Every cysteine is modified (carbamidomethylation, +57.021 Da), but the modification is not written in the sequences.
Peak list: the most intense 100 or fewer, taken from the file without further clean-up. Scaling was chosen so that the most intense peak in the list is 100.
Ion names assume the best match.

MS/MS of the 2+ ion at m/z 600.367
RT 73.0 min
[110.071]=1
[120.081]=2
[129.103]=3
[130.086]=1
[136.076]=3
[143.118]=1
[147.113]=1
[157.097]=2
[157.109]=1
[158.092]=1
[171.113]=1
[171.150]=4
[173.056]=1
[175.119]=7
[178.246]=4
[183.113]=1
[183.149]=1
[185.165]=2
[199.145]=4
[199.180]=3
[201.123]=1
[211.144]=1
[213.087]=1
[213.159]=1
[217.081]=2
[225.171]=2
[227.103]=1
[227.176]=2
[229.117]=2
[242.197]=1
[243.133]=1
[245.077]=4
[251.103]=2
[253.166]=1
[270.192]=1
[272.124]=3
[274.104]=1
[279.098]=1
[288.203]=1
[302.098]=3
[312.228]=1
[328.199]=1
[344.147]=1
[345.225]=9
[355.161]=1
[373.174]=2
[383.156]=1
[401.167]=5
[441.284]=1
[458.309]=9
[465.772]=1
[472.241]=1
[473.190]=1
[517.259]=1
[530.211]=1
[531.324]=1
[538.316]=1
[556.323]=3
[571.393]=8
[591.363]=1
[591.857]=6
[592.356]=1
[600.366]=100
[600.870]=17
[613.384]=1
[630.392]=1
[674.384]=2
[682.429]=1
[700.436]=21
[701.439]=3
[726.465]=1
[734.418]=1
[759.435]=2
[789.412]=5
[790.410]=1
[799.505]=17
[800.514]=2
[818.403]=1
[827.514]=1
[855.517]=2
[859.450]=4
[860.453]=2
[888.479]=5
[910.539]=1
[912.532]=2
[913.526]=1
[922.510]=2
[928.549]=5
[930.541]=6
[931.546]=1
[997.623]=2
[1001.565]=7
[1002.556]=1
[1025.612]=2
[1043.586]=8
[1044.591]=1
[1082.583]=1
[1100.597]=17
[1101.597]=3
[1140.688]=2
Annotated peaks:
175.119  y1+ +R
288.203  y2+ +L
345.225  y3+ +G
734.418  y6+ +FLE
930.541  y8+ +PV
465.772  y8++
270.192  b2+ +RL
613.384  b5+ +PVF
726.465  b6+ +L
855.517  b7+ +E
912.532  b8+ +G
1025.612  b9+ +L
157.109  y1-H2O+
158.092  y1-NH3+
328.199  y3-NH3+
253.166  b2-NH3+
242.197  a2+
827.514  a7+
997.623  a9+
591.363  precursor-H2O++
591.857  precursor-NH3++
600.366  precursor++
120.081  immonium F
592.356  precursor-NH3++ iso1
600.870  precursor++ iso1
931.546  y8+ iso1
Sequence: RLPVFLEGLR (confidence 99%)
Explained intensity: 44%; Cleavages seen: 7 of 9; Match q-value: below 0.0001
Likely interfering peptide: VGDEVEIIGLR (2+), giving b2+ 157.097, b3+ 272.124, b4+ 401.167, y4+ 458.309, y5+ 571.393, y6+ 700.436, y7+ 799.505, y8+ 928.549, y10+ 1100.597

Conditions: The sample was sourced from Moorella thermoacetica ATCC 39073. Proteins extracted with 1% SDS and 8 M urea, sonicated, trypsin digested, C18 spin column cleanup; EASY-nano-LC 1200 coupled to Orbitrap Fusion Lumos, DDA, label-free. Conditions of this sample: strain: ATCC 39073. Digestion enzyme: trypsin. Fragmentation by HCD; spectra measured on Orbitrap Fusion Lumos.